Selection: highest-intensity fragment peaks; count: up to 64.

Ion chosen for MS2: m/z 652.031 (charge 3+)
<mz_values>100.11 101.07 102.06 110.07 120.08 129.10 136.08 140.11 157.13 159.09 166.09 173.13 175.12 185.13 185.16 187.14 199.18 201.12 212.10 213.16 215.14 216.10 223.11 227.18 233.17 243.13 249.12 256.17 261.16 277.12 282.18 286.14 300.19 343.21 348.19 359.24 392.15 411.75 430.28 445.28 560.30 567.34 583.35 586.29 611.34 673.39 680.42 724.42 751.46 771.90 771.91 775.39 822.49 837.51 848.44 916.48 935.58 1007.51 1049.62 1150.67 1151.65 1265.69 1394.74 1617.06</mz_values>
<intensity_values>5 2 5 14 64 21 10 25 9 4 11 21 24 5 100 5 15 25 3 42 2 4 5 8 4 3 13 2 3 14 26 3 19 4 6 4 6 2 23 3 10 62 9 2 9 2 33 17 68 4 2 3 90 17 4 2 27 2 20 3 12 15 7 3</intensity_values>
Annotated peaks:
y1: 175.12
y2: 359.24
y3: 430.28
y4: 567.34
y5: 680.42
y6: 751.46
y7: 822.49
y7^2: 411.75
y8: 935.58
y9: 1049.62
y10: 1150.67
y11: 1265.69
y12: 1394.74
b2: 213.16
b3: 300.19
b3-H2O: 282.18
a2: 185.16
int LA-CO: 157.13
int SL-CO: 173.13
int LA: 185.13
int SL: 201.12
int TN: 216.10
int LF-CO: 233.17
int FE-CO: 249.12
int AK[Propionyl]: 256.17
int LF: 261.16
int FE: 277.12
int SLF: 348.19
int FED: 392.15
imm E: 102.06
imm H: 110.07
imm F: 120.08
Plausible peptides:
1. LVSLFEDTNLAAIHAK[Propionyl]R (confidence 90%)
Chemical formula: C88H144N24O26; Calculated mass: 1953.0684 Da; Observed mass: 1953.071 Da; Peptide ends: one end was not made by the enzyme; Order not fixed by the main ion series: L1-V2, L4-F5

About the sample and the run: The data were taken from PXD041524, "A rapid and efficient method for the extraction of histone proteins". The specimen is from Saccharomyces cerevisiae. The study develops a filter-aided sample preparation method using acidified ethanol to extract histones from yeast and mammalian cells, aiming to preserve histone integrity and prevent H3 N-terminal clipping. Histone modifications are then profiled by LC-MS/MS, including in fungal clinical isolates available in small amounts. Cleavage enzyme: trypsin. Data were collected on Q Exactive HF.